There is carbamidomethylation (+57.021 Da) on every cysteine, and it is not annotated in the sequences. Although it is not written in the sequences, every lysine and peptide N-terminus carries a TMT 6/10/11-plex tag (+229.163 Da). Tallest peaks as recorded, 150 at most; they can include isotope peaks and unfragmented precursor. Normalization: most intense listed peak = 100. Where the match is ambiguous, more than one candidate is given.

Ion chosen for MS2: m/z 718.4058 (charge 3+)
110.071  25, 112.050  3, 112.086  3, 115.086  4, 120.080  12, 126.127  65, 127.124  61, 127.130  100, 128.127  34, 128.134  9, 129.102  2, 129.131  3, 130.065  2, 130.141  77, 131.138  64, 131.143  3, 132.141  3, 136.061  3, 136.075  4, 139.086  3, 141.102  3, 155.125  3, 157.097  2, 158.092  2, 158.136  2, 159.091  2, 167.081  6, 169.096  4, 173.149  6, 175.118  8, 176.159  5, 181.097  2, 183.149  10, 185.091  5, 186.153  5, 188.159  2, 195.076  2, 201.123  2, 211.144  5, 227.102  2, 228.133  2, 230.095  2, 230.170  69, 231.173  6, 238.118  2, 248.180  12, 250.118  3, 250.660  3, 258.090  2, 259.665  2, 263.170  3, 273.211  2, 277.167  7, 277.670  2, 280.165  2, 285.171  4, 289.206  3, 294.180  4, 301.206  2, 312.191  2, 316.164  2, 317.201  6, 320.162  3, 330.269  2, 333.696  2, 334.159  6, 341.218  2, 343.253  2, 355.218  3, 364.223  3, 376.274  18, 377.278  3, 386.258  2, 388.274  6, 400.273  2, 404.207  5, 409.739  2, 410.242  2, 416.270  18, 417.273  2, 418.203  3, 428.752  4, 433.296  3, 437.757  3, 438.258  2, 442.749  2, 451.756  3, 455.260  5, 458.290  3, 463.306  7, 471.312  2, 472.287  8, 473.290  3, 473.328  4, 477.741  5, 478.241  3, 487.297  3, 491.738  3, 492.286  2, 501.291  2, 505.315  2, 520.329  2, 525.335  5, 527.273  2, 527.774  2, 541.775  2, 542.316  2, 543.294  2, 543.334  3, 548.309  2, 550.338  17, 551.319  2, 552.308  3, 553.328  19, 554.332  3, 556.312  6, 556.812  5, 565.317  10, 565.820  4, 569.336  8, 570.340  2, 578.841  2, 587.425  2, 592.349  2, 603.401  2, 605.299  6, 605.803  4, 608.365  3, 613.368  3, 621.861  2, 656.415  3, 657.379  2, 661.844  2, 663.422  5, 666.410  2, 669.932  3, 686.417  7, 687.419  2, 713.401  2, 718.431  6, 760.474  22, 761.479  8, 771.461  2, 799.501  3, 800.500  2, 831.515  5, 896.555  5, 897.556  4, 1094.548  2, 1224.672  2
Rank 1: GGRS(ph)PAFVQLAPLSSK
Estimated probability: 99%
Other possibilities: none found
Molecular formula: C88[13C]8H160N23[15N]2O28P; Monoisotopic mass: 2152.1811 Da; Precursor error: +6.7 ppm; Explained intensity: 62%; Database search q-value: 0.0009; Organism: Homo sapiens; Peptide ends: one end was not made by the enzyme; Residues whose order the peaks leave open: G1-R3, P5-A6, V8-Q9
Matched peaks:
112.086 imm R-NH3
120.080 imm F
126.127 tag reporter
127.124 tag reporter
127.130 tag reporter
128.127 tag reporter
128.134 tag reporter
129.131 tag reporter
130.141 tag reporter
131.138 tag reporter
131.143 tag reporter
132.141 tag reporter 13C
230.170 cleaved tag
231.173 cleaved tag 13C
250.660 b3(2+)
285.171 b4-H3PO4(2+)
316.164 internal PAF
333.696 b5-H3PO4(2+)
334.159 b4(2+)
341.218 internal VQL
376.274 y1
377.278 y1 13C
410.242 internal QLAP
418.203 b6(2+)
442.749 b7-H3PO4(2+)
463.306 y2
491.738 b7(2+)
492.286 b8-H3PO4(2+)
543.294 internal PAFVQ
550.338 y3
556.312 b9-H3PO4(2+)
556.812 b9-H3PO4(2+) 13C
569.336 b4-H3PO4
570.340 b4-H3PO4 13C
605.299 b9(2+)
605.803 b9(2+) 13C
661.844 b10(2+)
663.422 y4
686.417 y11-H2O(2+)
760.474 y5
761.479 y5 13C
831.515 y6

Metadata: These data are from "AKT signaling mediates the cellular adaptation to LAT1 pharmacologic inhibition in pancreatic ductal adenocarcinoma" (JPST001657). The biological source of the sample is Homo sapiens. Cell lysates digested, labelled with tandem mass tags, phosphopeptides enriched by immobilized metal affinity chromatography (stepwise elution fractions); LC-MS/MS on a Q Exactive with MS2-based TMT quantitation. Digestion protease: trypsin. The instrument in this experiment was Q Exactive.